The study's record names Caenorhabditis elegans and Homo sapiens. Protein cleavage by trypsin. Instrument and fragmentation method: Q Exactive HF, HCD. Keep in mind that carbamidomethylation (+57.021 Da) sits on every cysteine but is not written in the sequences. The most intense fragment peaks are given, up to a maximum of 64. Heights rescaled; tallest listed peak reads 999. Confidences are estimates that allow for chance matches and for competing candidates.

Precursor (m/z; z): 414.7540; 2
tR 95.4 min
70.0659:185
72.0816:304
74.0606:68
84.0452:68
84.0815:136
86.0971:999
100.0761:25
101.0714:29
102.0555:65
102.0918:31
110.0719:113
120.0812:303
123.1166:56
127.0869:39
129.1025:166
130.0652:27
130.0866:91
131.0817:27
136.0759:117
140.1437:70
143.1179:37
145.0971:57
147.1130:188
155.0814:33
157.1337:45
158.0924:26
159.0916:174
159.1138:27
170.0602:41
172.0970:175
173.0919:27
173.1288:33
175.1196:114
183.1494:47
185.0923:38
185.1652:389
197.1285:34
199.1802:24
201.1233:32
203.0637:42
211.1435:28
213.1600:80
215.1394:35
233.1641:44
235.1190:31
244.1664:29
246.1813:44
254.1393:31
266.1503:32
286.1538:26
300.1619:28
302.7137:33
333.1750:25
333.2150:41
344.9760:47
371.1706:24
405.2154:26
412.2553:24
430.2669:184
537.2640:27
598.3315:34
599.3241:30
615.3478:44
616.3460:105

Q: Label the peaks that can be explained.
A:
147.1130  y1
246.1813  y2
333.2150  y3
430.2669  y4
616.3460  y5
213.1600  b2
129.1025  y1-H2O
130.0866  y1-NH3
412.2553  y4-H2O
598.3315  y5-H2O
599.3241  y5-NH3
300.1619  y5-NH3++
185.1652  a2
185.0923  int PS
286.1538  int VW
371.1706  int WPS
70.0659  P immonium
72.0816  V immonium
84.0815  K-NH3 immonium
86.0971  L/I immonium
159.0916  W immonium

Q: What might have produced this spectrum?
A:
  LVWPSVK: 0.98